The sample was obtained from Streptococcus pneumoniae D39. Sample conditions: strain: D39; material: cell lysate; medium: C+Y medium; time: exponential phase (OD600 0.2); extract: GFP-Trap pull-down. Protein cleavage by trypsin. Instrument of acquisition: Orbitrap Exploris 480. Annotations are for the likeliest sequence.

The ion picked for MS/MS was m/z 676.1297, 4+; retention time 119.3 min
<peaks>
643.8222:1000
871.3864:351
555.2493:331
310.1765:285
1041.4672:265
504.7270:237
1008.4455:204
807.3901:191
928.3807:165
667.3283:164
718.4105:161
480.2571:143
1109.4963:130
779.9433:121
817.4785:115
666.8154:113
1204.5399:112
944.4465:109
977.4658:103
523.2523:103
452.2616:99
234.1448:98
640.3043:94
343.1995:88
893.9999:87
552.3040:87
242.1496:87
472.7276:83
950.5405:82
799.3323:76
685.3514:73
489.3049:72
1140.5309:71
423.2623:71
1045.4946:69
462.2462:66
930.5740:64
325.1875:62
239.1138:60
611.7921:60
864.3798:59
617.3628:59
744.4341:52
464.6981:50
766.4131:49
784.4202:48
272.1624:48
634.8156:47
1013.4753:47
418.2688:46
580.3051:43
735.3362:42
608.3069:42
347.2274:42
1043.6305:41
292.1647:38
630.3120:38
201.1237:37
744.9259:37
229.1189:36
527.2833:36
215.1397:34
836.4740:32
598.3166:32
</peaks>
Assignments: y_2 (234.1448); y_3 (347.2274); y_4 (418.2688); y_5 (489.3049); y_6 (617.3628); y_7 (718.4105); y_8 (817.4785); y_9 (930.5740); y_10 (1043.6305); y_14²⁺ (744.4341); y_15²⁺ (779.9433); y_16²⁺ (836.4740); y_17²⁺ (893.9999); y_18²⁺ (950.5405); b_3 (272.1624); b_4 (343.1995); y_4-NH3²⁺ (201.1237); b_4-H2O (325.1875); b_6-H2O (527.2833); b_7-H2O (598.3166); b_8-H2O (685.3514); b_9-H2O (784.4202)
Sequence: VATATTASVLDIANSDKLLVTQAAISK (prob. 0.99)
Backbone bonds with an ion: 16 of 26
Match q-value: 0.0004
Protein's organism: Streptococcus pneumoniae
Precursor neutral mass: 2700.490 Da
Residues whose order the peaks leave open: V1-T3, T5-V9, N14-K17, S26-K27